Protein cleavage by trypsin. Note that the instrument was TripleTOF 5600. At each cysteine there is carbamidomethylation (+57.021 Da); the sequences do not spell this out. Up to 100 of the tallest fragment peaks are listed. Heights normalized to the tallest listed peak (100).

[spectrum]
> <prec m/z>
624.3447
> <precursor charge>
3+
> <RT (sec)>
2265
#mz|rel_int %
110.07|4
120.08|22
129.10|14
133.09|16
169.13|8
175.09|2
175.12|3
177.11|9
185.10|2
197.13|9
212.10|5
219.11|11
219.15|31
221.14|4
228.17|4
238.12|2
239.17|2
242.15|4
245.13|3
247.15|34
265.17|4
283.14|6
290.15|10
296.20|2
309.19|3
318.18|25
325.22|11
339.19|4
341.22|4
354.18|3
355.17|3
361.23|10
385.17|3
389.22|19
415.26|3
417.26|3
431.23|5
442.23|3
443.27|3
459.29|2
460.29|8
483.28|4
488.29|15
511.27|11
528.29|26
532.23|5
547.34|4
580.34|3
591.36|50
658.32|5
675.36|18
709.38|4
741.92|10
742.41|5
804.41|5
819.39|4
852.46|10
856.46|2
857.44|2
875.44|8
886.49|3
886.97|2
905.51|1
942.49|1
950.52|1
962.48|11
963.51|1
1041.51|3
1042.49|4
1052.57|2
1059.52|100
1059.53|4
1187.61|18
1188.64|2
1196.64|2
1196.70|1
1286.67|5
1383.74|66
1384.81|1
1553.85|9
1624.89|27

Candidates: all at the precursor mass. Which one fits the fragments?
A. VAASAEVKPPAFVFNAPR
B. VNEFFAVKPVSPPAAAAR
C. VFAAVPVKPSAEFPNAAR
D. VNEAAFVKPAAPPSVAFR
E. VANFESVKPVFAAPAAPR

Option C: VFAAVPVKPSAEFPNAAR. Totals of matched b and y ions: 3 for A, 2 for B, 18 for C, 1 for D and 1 for E.

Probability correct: 99%
Peak identities: 120.08 -> imm F, 212.10 -> PN internal, 219.11 -> FA internal, 219.15 -> a2, 228.17 -> VK internal, 242.15 -> AAV internal, 247.15 -> b2, 283.14 -> PNA internal, 290.15 -> FAA internal, 296.20 -> VPV internal, 318.18 -> b3, 325.22 -> PVK internal, 361.23 -> a4, 385.17 -> PSAE internal, 389.22 -> b4, 431.23 -> y4, 460.29 -> a5, 488.29 -> b5, 528.29 -> y5, 658.32 -> y6-NH3, 675.36 -> y6, 741.92 -> y14 2+, 804.41 -> y7, 857.44 -> y8-H2O, 875.44 -> y8, 886.49 -> y17 2+, 962.48 -> y9, 1041.51 -> y10-H2O, 1042.49 -> y10-NH3, 1059.52 -> y10, 1187.61 -> y11, 1286.67 -> y12, 1383.74 -> y13, 1553.85 -> y15, 1624.89 -> y16